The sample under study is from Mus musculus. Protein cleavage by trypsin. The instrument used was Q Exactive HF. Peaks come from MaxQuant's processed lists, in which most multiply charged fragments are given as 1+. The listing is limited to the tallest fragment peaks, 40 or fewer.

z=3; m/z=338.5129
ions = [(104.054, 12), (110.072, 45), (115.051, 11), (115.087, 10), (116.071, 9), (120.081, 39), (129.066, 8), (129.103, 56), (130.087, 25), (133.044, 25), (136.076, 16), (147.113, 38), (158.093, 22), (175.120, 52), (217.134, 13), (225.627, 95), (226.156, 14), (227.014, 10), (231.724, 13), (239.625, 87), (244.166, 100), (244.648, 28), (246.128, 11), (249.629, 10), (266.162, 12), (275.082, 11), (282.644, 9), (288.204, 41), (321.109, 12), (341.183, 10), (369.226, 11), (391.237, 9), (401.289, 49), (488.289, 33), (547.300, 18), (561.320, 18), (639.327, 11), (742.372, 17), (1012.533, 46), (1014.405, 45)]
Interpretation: HKEMPFPK
Confidence: near certain
Modifications: none
Theoretical neutral mass: 1012.5164 Da
Precursor error: +0.4 ppm
Intensity explained: 37%
Bonds covered: 5 of 7
Organism: Bos taurus
Measured neutral mass: 1012.517 Da
Peak assignments:
- y1, 147.11
- y2, 244.17
- y3, 391.24
- y4, 488.29
- y4++, 244.65
- b2, 266.16
- y1-H2O, 129.10
- y1-NH3, 130.09
- y2-H2O, 226.16
- imm(M), 104.05
- imm(H), 110.07
- imm(F), 120.08